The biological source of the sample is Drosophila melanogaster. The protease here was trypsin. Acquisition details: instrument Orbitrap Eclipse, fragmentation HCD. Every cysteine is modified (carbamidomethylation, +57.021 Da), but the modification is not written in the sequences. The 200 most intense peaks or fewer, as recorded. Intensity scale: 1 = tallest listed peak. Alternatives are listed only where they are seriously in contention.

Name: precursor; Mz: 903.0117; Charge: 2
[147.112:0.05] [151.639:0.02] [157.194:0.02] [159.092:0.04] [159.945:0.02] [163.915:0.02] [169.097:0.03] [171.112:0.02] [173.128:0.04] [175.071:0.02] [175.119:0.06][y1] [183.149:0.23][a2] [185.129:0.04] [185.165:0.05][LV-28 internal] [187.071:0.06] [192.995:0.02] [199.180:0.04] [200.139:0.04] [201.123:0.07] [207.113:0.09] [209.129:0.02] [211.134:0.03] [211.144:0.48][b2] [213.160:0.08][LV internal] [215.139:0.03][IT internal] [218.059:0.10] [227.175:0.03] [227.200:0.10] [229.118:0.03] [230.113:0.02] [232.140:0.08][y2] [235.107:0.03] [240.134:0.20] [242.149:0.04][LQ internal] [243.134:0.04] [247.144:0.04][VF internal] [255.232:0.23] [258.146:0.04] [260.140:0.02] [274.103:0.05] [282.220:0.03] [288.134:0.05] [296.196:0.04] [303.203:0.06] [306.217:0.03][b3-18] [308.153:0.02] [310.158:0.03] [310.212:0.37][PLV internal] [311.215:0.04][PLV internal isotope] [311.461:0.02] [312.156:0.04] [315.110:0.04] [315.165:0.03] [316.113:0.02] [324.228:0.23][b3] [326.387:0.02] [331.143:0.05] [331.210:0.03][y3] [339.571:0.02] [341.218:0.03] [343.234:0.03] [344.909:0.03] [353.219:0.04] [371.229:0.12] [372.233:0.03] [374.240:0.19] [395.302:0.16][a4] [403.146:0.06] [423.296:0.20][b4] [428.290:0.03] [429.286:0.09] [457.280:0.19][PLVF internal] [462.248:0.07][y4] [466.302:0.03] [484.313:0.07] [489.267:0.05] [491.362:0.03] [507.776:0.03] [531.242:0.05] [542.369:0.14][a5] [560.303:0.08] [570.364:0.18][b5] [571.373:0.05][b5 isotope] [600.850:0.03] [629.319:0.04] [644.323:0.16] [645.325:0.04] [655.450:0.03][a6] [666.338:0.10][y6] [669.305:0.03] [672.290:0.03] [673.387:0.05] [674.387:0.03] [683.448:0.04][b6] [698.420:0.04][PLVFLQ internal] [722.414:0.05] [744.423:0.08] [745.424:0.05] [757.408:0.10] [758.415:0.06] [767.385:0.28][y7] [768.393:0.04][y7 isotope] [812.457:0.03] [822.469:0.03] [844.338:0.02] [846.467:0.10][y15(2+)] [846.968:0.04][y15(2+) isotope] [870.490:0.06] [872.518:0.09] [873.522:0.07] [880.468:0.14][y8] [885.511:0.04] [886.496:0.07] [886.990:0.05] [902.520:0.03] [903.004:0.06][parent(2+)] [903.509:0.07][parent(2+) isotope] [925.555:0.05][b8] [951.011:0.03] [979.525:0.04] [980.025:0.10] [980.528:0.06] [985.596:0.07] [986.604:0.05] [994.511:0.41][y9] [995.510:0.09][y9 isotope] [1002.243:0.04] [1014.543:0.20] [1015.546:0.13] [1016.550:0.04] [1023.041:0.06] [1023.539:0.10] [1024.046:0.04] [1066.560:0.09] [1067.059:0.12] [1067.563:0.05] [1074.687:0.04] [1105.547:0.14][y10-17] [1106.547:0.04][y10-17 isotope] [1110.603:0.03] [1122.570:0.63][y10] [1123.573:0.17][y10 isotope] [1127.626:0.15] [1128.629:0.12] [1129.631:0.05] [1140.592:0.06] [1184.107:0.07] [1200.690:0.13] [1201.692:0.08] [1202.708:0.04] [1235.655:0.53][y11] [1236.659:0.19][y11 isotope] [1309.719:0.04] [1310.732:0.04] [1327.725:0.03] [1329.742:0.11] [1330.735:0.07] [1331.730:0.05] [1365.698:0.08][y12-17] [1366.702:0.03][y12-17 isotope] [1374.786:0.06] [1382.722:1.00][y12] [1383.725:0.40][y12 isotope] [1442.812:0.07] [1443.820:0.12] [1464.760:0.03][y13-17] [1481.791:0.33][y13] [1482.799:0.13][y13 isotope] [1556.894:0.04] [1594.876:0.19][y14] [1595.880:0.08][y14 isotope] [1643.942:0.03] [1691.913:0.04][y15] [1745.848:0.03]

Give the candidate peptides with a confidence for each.
IPLVFLQNITGFMVGR - secure

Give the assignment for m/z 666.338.
That peak, m/z 666.338, is y6: the last 6 residues (GFMVGR), charge 1+.

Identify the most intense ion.
It is y12 at m/z 1382.722: the last 12 residues (FLQNITGFMVGR), charge 1+.